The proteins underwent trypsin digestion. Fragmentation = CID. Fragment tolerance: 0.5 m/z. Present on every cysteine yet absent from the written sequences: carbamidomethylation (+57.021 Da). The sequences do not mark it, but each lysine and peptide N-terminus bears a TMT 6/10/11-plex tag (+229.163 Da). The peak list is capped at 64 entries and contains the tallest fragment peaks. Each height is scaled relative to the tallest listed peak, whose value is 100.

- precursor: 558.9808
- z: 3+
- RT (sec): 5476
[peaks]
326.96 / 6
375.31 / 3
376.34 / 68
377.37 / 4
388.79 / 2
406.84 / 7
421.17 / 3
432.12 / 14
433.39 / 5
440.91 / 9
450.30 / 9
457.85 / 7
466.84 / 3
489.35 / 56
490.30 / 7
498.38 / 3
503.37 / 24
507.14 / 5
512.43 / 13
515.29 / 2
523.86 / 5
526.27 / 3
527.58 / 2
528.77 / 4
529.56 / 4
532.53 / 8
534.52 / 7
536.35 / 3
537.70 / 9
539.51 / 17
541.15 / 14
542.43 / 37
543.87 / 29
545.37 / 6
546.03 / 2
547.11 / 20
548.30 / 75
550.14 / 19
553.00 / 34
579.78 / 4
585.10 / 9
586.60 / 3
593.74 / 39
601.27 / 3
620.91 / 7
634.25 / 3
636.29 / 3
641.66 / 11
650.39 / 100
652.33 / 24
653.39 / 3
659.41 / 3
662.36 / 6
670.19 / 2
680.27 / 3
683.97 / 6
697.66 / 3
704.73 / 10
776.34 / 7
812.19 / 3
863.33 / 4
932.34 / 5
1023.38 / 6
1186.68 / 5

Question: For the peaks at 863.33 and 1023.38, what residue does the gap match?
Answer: The spacing of 160.05 matches cysteine (C) with carbamidomethylation, whose residue mass is 160.03.

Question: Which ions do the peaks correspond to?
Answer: 376.34 [y1+], 489.35 [y2+], 652.33 [y3+], 450.30 [y5++], 662.36 [b4+], 776.34 [b5+], 388.79 [b5++], 863.33 [b6+], 432.12 [b6++], 1023.38 [b7+], 512.43 [b7++], 1186.68 [b8+], 593.74 [b8++], 650.39 [b9++], 503.37 [b7-H2O++], 553.00 [precursor-H2O+++], 377.37 [y1+ isotope], 490.30 [y2+ isotope], 653.39 [y3+ isotope]

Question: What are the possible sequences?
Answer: TAFINSCYIK
Match probability: 0.99

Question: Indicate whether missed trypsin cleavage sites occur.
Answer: There are none.